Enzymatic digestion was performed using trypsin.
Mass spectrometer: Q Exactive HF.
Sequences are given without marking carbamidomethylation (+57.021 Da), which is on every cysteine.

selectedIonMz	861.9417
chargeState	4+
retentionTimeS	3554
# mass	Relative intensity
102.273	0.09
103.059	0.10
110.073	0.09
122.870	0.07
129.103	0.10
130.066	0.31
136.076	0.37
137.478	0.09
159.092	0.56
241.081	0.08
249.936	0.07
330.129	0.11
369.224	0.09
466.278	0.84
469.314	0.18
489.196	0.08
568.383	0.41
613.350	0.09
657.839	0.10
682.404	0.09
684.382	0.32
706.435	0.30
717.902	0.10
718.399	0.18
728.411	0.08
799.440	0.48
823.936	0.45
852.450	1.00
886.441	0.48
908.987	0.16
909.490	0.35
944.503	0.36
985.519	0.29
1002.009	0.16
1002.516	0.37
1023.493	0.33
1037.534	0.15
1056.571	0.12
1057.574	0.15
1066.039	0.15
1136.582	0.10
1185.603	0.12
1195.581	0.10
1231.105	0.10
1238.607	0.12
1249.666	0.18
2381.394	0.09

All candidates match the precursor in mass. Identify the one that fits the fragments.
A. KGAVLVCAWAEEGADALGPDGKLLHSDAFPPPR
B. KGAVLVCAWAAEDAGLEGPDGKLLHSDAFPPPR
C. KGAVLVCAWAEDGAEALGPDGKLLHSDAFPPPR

A
Matches (b and y ions) = 24 for A, 19 for B and 20 for C.

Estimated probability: 0.99
Fragment matches: 369.224 [y3] | 466.278 [y4] | 613.350 [y5] | 684.382 [y6] | 886.441 [y8] | 1023.493 [y9] | 1136.582 [y10] | 1249.666 [y11] | 717.902 [y13 2+] | 823.936 [y15 2+] | 852.450 [y16 2+] | 908.987 [y17 2+] | 944.503 [y18 2+] | 1002.009 [y19 2+] | 1037.534 [y20 2+] | 1066.039 [y21 2+] | 469.314 [b5] | 568.383 [b6] | 728.411 [b7] | 799.440 [b8] | 985.519 [b9] | 1056.571 [b10] | 1185.603 [b11] | 657.839 [b12 2+] | 330.129 [internal-AEE] | 110.073 [imm. H] | 159.092 [imm. W] | 1002.516 [y19 2+ isotope] | 1057.574 [b10 isotope]